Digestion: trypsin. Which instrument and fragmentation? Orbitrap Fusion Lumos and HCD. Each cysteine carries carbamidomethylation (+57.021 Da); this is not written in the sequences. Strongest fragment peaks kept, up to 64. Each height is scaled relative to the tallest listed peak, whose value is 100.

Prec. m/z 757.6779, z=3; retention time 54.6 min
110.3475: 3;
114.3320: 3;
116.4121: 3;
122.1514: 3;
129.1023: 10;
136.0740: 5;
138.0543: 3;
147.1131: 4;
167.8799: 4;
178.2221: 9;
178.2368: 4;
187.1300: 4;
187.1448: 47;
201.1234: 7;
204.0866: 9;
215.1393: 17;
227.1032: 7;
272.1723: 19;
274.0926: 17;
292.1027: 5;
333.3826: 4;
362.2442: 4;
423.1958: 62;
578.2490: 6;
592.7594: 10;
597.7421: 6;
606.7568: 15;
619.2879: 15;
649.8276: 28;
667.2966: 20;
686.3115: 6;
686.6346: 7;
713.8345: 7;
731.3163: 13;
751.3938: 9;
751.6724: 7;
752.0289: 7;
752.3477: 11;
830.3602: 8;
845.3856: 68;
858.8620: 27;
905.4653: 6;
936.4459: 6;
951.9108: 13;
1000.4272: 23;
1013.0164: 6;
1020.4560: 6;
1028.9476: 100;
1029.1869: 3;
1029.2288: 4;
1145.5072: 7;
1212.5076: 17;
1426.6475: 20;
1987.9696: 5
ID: TLGPWGQRDDGGGEPESMEPR 90%
Modifications: none | Molecular formula: C94H143N29O35S | Calculated mass: 2270.0022 Da | Explained intensity: 65% | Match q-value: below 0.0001
Peaks accounted for:
mz,ion
187.14,a2
215.14,b2
227.10,internal-EP
272.17,y2
423.20,y7^2
619.29,y5
667.30,y18^3
713.83,b14^2
731.32,y6-NH3
751.67,p-H2O^3
830.36,y15^2
845.39,y7
858.86,y16^2
951.91,y17^2
1000.43,b19^2
1028.95,y19^2
1145.51,y11
1426.65,b14